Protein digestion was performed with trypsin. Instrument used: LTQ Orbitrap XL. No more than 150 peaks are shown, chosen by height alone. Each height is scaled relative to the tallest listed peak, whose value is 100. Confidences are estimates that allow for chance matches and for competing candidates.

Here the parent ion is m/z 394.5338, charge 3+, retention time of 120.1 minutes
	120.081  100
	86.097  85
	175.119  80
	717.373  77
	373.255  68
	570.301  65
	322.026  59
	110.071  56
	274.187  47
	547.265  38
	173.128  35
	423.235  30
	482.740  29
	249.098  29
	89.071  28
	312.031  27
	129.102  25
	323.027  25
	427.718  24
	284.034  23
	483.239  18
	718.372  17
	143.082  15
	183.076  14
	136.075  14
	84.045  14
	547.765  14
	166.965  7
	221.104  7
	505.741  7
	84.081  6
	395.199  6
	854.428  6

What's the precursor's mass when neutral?
M = (m/z − 1.00728) × 3 = 1180.580 Da.

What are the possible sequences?
1) AQQHFFTFR, 99%

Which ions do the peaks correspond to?
175.12 [y1]; 423.24 [y3]; 570.30 [y4]; 717.37 [y5]; 854.43 [y6]; 427.72 [y6++]; 482.74 [y7-H2O++]; 547.27 [y8-NH3++]; 183.08 [b2-NH3]; 84.05 [imm(Q-NH3)]; 110.07 [imm(H)]; 120.08 [imm(F)]; 483.24 [y7-H2O++ isotope]; 547.77 [y8-NH3++ isotope]; 718.37 [y5 isotope]

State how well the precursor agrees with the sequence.
Taking 394.5332 as the calculated m/z, the error equals +1.5 ppm.

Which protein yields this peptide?
Probable efflux pump membrane transporter TtgB (ttgB, Q88N31), residues 650 to 658.

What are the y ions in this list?
y1, y3, y4, y5 and y6.